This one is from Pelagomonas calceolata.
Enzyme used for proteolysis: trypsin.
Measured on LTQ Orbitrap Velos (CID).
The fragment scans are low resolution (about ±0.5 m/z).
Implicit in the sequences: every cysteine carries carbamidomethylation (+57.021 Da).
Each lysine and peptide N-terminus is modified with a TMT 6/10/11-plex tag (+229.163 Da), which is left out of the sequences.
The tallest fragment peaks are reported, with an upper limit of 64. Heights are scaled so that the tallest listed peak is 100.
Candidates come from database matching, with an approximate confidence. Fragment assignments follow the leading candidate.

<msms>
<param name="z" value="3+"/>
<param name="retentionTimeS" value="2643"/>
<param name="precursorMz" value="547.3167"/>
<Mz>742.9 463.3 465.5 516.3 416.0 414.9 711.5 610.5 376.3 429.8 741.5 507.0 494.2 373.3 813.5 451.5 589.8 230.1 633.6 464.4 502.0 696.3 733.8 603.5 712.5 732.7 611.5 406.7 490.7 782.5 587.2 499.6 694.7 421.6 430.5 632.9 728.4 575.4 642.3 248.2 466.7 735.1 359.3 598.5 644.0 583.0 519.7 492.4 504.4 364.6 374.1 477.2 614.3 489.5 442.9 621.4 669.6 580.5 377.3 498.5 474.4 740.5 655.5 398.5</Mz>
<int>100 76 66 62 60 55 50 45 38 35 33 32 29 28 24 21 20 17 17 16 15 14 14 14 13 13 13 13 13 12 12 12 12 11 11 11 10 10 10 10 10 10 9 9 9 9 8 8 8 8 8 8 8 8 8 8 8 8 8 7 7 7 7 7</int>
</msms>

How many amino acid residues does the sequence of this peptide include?
Residue count: 10.

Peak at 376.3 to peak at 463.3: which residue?
Measured gap 87.0 versus residue mass 87.0: a match to serine (S).

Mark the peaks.
359.3 [y(1)-17]; 373.3 [b(4)^2+]; 376.3 [y(1)]; 377.3 [y(1) iso1]; 429.8 [b(5)^2+]; 463.3 [y(2)]; 464.4 [y(2) iso1]; 465.5 [b(6)^2+]; 507.0 [b(7)-18^2+]; 580.5 [b(8)-18^2+]; 603.5 [a(3)]; 610.5 [y(3)]; 611.5 [y(3) iso1]; 614.3 [b(3)-17]; 632.9 [b(9)^2+]; 711.5 [y(4)]; 712.5 [y(4) iso1]; 728.4 [b(4)-17]; 782.5 [y(5)]

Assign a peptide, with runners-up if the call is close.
{"RNMNLATFSK": "confident"}

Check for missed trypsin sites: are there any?
The number of missed sites is 1: after R1.

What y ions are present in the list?
y1, y2, y3, y4 and y5.